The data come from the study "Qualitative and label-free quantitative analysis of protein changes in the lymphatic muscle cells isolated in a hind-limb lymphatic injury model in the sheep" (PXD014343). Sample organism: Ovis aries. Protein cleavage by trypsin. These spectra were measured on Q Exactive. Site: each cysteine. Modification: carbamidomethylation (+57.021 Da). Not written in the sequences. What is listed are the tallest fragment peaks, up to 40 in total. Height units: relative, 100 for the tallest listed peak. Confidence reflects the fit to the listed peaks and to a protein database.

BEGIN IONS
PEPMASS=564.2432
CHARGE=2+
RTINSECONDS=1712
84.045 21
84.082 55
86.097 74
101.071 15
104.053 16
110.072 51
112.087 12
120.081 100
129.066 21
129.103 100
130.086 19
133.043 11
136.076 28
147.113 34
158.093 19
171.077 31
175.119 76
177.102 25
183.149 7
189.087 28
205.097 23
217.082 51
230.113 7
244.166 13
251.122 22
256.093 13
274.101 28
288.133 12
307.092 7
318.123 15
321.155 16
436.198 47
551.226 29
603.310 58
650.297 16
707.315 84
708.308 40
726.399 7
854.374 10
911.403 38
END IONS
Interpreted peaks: {"y(1)": 175.119, "y(3)": 436.198, "y(4)": 551.226, "y(5)": 650.297, "y(6)": 707.315, "y(7)": 854.374, "y(8)": 911.403, "b(2)": 217.082, "b(3)": 274.101, "y(1)-17": 158.093, "y(2)-17": 318.123, "b(3)-18": 256.093, "a(2)": 189.087, "internal GF-28": 177.102, "internal GF": 205.097, "immonium R-17": 112.087, "immonium F": 120.081, "immonium C(cam)": 133.043}
Hits:
#1 TDGFGVDTCR (0.99)
Chemical formula: C45H70N14O18S | Precursor error: +0.5 ppm | Share of listed intensity explained: 49% | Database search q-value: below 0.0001 | Order not fixed by the main ion series: T1-D2, T8-C9